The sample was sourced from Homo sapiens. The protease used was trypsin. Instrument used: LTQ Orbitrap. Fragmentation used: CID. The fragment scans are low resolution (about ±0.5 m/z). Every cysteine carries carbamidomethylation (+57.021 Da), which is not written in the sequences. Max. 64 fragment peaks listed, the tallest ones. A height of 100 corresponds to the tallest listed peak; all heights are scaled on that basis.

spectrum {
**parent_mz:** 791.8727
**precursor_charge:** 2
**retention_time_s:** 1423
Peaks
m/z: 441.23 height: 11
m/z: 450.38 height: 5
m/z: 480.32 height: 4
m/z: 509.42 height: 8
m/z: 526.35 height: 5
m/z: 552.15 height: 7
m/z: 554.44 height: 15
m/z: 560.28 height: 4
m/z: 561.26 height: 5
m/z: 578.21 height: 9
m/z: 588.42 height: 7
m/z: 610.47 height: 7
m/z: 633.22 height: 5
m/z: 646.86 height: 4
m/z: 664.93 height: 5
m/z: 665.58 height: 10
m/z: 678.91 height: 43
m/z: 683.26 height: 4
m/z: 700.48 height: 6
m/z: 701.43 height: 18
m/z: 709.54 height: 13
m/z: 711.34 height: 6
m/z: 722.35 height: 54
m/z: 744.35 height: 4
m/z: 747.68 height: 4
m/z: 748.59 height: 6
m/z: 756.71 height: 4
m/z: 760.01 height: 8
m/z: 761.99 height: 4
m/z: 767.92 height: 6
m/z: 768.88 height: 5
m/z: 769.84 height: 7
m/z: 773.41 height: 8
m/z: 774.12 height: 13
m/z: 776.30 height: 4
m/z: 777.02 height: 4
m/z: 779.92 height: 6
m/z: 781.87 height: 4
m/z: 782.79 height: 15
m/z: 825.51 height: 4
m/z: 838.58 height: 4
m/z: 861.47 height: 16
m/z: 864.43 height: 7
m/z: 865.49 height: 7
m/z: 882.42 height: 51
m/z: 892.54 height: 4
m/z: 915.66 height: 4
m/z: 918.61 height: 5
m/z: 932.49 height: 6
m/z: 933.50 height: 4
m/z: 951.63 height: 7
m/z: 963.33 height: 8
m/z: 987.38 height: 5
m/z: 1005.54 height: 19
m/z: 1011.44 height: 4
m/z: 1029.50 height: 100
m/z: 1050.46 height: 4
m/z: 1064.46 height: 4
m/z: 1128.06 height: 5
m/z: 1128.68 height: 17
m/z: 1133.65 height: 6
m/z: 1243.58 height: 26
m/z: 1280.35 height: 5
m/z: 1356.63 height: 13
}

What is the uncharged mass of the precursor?
1581.731 Da, which is the difference m/z − 1.00728 multiplied by 2.

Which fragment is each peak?
y3 (450.38), y4 (578.21), y6 (722.35), y7 (882.42), y8 (1029.50), y9 (1128.68), y10 (1243.58), y11 (1356.63), y11(2+) (678.91), b5 (554.44), b6 (701.43), b7 (861.47), b8 (918.61), b9 (1005.54), b10 (1133.65), b12(2+) (709.54), y4-H2O (560.28), y4-NH3 (561.26), y7-H2O (864.43), y8-H2O (1011.44), a5 (526.35), precursor-H2O(2+) (782.79)

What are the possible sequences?
LILDVFCGSQM(ox)HF - 95%

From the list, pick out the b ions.
b5, b6, b7, b8, b9, b10 and b12.

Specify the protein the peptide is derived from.
Glucose-6-phosphate 1-dehydrogenase (G6PD, P11413), residues 440 to 452.

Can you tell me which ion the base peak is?
m/z: 1029.50 | Ion: y8 | Description: the last 8 residues (FCGSQMHF), charge 1+